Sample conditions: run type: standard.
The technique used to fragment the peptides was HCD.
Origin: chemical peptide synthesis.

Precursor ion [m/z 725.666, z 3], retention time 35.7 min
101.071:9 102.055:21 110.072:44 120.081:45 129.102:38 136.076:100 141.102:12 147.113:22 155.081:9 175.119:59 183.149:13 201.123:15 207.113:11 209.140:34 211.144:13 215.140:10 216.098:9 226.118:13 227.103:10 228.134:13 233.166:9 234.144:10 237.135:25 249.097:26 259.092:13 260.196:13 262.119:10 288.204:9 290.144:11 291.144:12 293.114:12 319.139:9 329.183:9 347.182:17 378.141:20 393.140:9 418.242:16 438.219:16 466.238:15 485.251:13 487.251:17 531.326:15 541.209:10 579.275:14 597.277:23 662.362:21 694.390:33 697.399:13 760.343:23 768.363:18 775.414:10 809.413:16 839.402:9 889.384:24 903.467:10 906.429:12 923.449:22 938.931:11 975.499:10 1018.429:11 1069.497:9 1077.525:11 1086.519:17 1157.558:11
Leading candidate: HVQTMYEEAYNDYLKDR - 99%
Bond coverage: 14 of 16
Ions assigned: 136.076 [immonium Y], 175.119 [y1], 110.072 [immonium H], 209.140 [a2], 694.390 [y5], 237.135 [b2], 889.384 [b7], 597.277 [b5], 760.343 [b6], 923.449 [y7], 102.055 [immonium E], 1086.519 [y8], 347.182 [b3-H2O], 809.413 [y6], 418.242 [y3], 466.238 [b4], 531.326 [y4], 579.275 [y9++], 259.092 [EE internal], 228.134 [VQ internal], 293.114 [YE internal], 906.429 [y7-NH3], 1018.429 [b8], 1157.558 [y9], 290.144 [y2], 1069.497 [y8-NH3], 393.140 [YND internal], 329.183 [VQT internal], 101.071 [immonium Q]